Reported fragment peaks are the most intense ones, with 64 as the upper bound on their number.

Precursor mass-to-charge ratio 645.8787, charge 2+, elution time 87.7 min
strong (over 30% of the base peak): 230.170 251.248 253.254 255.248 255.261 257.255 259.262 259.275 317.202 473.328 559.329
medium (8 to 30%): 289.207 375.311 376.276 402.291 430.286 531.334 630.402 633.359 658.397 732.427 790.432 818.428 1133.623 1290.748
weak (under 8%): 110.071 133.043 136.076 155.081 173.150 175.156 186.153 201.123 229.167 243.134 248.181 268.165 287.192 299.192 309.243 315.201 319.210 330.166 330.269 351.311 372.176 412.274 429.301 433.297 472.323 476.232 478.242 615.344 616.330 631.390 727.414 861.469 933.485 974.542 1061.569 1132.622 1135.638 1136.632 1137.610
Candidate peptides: {"[+229.1629]-SIEVC[+57.0215]PK[+229.1629]": "99%"}
Modifications: a TMT 6/10/11-plex tag on the N-terminus, carbamidomethylation on C5 and a TMT 6/10/11-plex tag on K7; Mass error: +0.7 ppm; Explained intensity: 39%; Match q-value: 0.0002; From protein: Ig-like domain-containing protein (MGAL_10B019358, A0A8B6F7C7); Taxon: Mytilus galloprovincialis; Measured neutral mass: 1289.743 Da; Order not fixed by the main ion series: none
Peak labels: 133.043 imm C(cam) | 230.170 cleaved tag | 289.207 a1 | 317.202 b1 | 376.276 y1 | 402.291 a2 | 412.274 b2-H2O | 430.286 b2 | 473.328 y2 | 531.334 a3 | 559.329 b3 | 615.344 y3-H2O | 616.330 y3-NH3 | 630.402 a4 | 633.359 y3 | 658.397 b4 | 732.427 y4 | 790.432 a5 | 818.428 b5 | 861.469 y5 | 1290.748 prec

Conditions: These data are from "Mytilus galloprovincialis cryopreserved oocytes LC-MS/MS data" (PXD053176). Taxonomy: Mytilus galloprovincialis. Protease for the digest: trypsin. Mass spectrometer: LTQ Orbitrap Elite.